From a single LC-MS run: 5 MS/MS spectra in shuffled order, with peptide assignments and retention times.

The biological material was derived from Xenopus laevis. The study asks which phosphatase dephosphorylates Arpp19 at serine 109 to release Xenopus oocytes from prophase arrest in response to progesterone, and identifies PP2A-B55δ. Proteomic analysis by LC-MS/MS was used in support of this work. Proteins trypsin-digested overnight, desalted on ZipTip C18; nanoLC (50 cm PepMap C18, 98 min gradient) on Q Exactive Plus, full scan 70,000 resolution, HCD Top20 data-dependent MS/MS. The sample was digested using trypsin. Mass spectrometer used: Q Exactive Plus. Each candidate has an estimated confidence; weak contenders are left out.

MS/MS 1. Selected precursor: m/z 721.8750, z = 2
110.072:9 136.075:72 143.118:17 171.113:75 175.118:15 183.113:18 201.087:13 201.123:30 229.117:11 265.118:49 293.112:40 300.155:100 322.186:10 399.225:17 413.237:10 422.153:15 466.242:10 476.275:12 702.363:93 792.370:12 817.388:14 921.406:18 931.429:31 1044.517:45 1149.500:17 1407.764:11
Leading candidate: VAEVLNDPESIEK - 99%
Assigned peaks: y(4)+ 476.275, y(6)+ 702.363, y(7)+ 817.388, y(8)+ 931.429, y(9)+ 1044.517, b(2)+ 171.113, b(3)+ 300.155, b(4)+ 399.225, a(2)+ 143.118, internal-SI-H2O 183.113, internal-AE 201.087, internal-SI 201.123, internal-EV 229.117, internal-AEVL 413.237
Likely interfering peptide: YEEVEYYYQR, charge 2, m/z 721.32; its peaks: y(1)+ 175.118, b(2)+ 293.112, b(3)+ 422.153, y(3)+ 466.242, y(5)+ 792.370, y(6)+ 921.406
RT (min): 43.3

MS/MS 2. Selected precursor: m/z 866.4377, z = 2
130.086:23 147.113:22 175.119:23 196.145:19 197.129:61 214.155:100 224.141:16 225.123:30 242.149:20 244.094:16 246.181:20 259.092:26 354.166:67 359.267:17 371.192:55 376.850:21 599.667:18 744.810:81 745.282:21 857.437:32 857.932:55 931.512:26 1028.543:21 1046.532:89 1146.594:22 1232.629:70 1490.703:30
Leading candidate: QLEESVDSLNEELVK - 99%
Assigned peaks: y(1)+ 147.113, y(2)+ 246.181, y(3)+ 359.267, y(8)+ 931.512, y(9)+ 1046.532, y(11)+ 1232.629, y(13)+ 1490.703, b(2)+ 242.149, b(3)+ 371.192, y(1)-NH3+ 130.086, b(2)-H2O+ 224.141, b(2)-NH3+ 225.123, b(3)-NH3+ 354.166, a(2)+ 214.155, precursor-H2O++ 857.437, precursor-NH3++ 857.932, internal-NE 244.094, internal-EE 259.092
RT (min): 51.6

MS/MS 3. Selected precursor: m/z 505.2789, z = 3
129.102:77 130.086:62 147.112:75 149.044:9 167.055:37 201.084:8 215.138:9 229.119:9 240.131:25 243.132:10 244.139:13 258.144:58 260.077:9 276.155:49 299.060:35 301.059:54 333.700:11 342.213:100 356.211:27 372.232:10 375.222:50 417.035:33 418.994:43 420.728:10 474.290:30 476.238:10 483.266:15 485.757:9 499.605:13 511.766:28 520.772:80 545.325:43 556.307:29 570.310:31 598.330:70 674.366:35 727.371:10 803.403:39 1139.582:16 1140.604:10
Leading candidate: SRKPEIEEAVVEK - 99%
Assigned peaks: y(1)+ 147.112, y(2)+ 276.155, y(3)+ 375.222, y(4)+ 474.290, y(5)+ 545.325, y(6)+ 674.366, y(7)+ 803.403, b(2)+ 244.139, b(3)+ 372.232, b(5)+ 598.330, b(6)++ 356.211, b(7)++ 420.728, b(9)++ 520.772, b(10)++ 570.310, y(1)-H2O+ 129.102, y(1)-NH3+ 130.086, y(2)-H2O+ 258.144, b(9)-H2O++ 511.766, precursor-NH3+++ 499.605, internal-EI-CO 215.138, internal-VE 229.119, internal-EI 243.132
RT (min): 26.0

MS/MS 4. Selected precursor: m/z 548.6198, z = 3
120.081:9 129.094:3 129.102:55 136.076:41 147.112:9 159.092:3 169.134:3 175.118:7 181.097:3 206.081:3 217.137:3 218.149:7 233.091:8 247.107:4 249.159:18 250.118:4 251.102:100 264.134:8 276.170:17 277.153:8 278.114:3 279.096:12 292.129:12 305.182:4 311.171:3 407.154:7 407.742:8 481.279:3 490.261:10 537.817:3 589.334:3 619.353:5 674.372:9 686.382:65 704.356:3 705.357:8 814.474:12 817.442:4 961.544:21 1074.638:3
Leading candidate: DYQYIFKPVNASAK - 99%
Assigned peaks: y(1)+ 147.112, y(2)+ 218.149, y(3)+ 305.182, y(5)+ 490.261, y(6)+ 589.334, y(7)+ 686.382, y(8)+ 814.474, y(8)++ 407.742, y(9)+ 961.544, y(9)++ 481.279, y(10)+ 1074.638, y(10)++ 537.817, y(11)++ 619.353, b(2)+ 279.096, b(3)+ 407.154, y(1)-H2O+ 129.102, y(12)-H2O++ 674.372, a(2)+ 251.102, internal-YI-CO 249.159, internal-YQ-CO 264.134, internal-FK 276.170, internal-YI 277.153, internal-YQ 292.129, internal-PVN 311.171, imm F 120.081, imm Y 136.076
RT (min): 46.9

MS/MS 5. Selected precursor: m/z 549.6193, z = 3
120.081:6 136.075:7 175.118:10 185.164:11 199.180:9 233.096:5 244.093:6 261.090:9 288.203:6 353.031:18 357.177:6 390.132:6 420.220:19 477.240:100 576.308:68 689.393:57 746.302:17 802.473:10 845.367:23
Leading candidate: MEEIDQVILVGGSTR - 99%
Assigned peaks: y(1)+ 175.118, y(4)+ 420.220, y(5)+ 477.240, y(6)+ 576.308, y(7)+ 689.393, y(8)+ 802.473, b(2)+ 261.090, b(3)+ 390.132, b(6)+ 746.302, b(7)+ 845.367, a(2)+ 233.096, internal-DQ 244.093, internal-IDQ 357.177
RT (min): 56.5